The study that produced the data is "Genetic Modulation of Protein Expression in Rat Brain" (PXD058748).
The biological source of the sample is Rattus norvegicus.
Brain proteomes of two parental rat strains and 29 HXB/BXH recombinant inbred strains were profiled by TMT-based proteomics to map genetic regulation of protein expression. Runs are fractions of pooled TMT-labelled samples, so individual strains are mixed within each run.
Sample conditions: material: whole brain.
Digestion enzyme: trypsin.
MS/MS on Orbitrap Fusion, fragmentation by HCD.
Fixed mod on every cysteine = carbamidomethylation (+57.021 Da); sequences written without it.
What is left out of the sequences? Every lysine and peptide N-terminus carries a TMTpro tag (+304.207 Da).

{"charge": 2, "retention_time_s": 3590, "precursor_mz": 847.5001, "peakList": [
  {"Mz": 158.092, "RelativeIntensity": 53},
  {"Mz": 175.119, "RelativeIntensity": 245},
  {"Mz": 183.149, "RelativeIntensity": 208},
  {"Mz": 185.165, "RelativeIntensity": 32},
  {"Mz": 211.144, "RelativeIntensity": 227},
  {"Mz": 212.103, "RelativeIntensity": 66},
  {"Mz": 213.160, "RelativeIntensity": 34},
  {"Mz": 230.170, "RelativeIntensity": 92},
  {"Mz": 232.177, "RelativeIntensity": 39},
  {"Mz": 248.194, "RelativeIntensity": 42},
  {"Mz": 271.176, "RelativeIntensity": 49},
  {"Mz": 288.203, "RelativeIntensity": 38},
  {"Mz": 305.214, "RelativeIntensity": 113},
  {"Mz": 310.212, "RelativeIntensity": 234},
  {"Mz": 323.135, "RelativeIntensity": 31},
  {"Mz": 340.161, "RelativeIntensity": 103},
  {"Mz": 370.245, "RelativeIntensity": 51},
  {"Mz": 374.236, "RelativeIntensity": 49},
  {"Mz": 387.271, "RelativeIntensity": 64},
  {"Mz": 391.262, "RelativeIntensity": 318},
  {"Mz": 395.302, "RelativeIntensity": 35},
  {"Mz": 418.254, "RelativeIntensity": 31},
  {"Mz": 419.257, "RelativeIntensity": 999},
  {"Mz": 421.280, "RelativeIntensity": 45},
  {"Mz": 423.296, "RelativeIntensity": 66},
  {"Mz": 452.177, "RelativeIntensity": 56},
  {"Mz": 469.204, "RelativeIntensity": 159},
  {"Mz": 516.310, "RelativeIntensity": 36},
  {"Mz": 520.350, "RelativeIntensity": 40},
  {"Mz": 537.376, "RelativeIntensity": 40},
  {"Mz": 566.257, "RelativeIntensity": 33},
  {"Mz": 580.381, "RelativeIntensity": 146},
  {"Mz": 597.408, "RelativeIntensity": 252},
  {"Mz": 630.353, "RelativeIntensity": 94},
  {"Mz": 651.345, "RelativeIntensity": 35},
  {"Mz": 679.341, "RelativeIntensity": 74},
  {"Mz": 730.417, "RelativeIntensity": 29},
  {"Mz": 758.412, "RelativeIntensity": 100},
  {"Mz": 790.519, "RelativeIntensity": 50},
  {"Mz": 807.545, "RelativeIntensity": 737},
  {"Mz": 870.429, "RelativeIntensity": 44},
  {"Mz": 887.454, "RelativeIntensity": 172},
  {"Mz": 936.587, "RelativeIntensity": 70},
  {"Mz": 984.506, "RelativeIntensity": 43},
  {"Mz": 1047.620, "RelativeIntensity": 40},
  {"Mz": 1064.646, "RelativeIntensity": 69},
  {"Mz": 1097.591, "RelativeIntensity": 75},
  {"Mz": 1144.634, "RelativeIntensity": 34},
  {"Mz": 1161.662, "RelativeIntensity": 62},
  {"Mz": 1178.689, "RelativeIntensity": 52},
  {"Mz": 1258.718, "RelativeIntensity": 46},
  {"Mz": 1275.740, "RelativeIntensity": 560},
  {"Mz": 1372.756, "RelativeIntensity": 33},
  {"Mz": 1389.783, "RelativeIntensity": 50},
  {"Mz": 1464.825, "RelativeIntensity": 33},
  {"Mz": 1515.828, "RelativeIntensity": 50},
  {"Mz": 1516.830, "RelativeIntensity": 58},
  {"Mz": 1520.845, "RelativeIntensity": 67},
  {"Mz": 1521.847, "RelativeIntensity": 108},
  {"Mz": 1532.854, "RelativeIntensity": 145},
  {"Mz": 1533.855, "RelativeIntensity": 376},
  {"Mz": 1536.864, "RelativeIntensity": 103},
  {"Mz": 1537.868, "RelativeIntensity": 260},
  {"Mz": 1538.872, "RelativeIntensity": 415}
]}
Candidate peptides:
#1 NPNQEPIPIVLR (0.99)
PTMs: only the fixed ones
Explained intensity: 73%
Bonds covered: 10 of 11
Observed mass: 1692.986 Da
Fragment assignments:
175.119	y1
288.203	y2
387.271	y3
597.408	y5
807.545	y7
936.587	y8
1064.646	y9
1178.689	y10
1275.740	y11
419.257	b1
516.310	b2
630.353	b3
758.412	b4
887.454	b5
984.506	b6
1097.591	b7
158.092	y1-NH3
271.176	y2-NH3
370.245	y3-NH3
580.381	y5-NH3
790.519	y7-NH3
1047.620	y9-NH3
1161.662	y10-NH3
1258.718	y11-NH3
870.429	b5-NH3
391.262	a1
730.417	a4
183.149	int. PI-CO
185.165	int. IV-CO
211.144	int. PI
212.103	int. PN
213.160	int. IV
310.212	int. PIV
340.161	int. PNQ
421.280	int. PIPI
423.296	int. IPIV
469.204	int. PNQE
520.350	int. PIPIV
566.257	int. PNQEP
679.341	int. PNQEPI
305.214	cleaved tag